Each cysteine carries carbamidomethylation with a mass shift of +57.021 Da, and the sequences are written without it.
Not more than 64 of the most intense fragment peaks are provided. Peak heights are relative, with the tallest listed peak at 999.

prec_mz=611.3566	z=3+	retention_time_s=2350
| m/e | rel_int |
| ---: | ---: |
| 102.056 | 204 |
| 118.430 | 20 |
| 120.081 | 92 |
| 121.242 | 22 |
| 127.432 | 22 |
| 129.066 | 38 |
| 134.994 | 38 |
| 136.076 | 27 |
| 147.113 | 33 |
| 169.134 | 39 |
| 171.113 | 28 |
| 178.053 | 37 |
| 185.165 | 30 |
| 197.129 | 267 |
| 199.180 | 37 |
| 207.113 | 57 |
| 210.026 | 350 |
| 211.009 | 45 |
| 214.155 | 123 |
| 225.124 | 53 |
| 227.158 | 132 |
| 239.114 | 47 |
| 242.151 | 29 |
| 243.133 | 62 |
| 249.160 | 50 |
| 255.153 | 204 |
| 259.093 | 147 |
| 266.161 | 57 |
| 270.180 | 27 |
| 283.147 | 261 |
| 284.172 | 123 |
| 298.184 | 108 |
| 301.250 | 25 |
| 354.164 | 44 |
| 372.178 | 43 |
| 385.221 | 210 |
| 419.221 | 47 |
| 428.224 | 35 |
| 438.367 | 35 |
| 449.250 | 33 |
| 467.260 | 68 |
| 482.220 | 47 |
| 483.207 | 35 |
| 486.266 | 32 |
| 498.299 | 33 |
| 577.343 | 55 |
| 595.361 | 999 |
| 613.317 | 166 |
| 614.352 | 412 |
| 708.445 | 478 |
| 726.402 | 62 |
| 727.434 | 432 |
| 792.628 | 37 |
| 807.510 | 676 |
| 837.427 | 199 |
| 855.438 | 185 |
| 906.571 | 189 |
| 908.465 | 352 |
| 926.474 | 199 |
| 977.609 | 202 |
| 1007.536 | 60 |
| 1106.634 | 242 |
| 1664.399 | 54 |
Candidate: QIEELIEAVVLPITHK
Estimated probability: 99%
Other possibilities: none found
Modified residues: none | Chemical formula: C84H142N20O25 | Calculated mass: 1831.0455 Da | Error: +1.3 ppm | Neutral mass: 1831.048 Da | Order not shown by the fragments: Q1-I2, E3-L5
Fragment ions:
102.056	imm. E
147.113	y1
171.113	internal AV
214.155	a2
225.124	b2-NH3
239.114	internal TH
242.151	b2
243.133	internal IE
259.093	internal EE
266.161	y2-H2O
270.180	internal AVV
284.172	y2
298.184	y5++
354.164	b3-NH3
372.178	internal IEE
385.221	y3
449.250	internal PITH
482.220	b4-H2O
483.207	b4-NH3
498.299	y4
577.343	y5-H2O
595.361	y5
613.317	b5
708.445	y6
726.402	b6
807.510	y7
837.427	b7-H2O
855.438	b7
906.571	y8
908.465	b8-H2O
926.474	b8
977.609	y9
1007.536	b9-H2O

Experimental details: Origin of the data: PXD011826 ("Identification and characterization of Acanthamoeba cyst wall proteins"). The biological source of the sample is Acanthamoeba castellanii str. Neff. Sample details: strain: Neff; material: purified mature cyst walls. The proteins had been digested by trypsin.